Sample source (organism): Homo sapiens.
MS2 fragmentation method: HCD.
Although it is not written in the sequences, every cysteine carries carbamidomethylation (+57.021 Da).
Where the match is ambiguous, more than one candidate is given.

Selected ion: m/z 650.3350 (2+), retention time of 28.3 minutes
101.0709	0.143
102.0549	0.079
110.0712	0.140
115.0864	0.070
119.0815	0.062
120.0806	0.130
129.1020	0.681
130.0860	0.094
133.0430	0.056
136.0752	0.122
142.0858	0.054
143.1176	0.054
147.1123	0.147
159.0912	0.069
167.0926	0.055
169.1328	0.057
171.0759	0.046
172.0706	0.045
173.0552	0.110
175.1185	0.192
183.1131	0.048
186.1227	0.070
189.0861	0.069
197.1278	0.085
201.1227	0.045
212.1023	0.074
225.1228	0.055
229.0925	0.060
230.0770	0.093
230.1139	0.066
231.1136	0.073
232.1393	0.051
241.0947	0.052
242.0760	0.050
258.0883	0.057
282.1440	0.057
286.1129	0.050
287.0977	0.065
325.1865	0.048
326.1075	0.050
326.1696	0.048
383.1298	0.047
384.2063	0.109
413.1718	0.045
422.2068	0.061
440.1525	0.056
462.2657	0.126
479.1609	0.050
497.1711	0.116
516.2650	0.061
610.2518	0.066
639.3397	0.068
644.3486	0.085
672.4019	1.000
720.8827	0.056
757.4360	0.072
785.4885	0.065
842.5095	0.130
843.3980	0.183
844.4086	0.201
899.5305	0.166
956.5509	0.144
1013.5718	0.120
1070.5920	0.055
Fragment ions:
y1 175.12
y4 462.27
y6 672.40
y7 785.49
y8 842.51
y9 899.53
y10 956.55
y11 1013.57
y12 1070.59
b2 173.06
b3 230.08
b4 287.10
b5-H2O 326.11
b6-H2O 383.13
b7-H2O 440.15
b8-H2O 497.17
b9-H2O 610.25
GGG internal 172.07
GGGG internal 229.09
GGLP internal 325.19
Call: N(deam)GGGGGGGLPISTVR (secure)
Chemical formula: C53H90N18O20 | Precursor mass error: -1.9 ppm | From protein: Cyclin-dependent kinase 4 (CDK4, P11802) | Residues: 41-55 | Species: Homo sapiens | Observed mass: 1298.655 Da | Order not shown by the fragments: N1-G2, P10-I11, S12-V14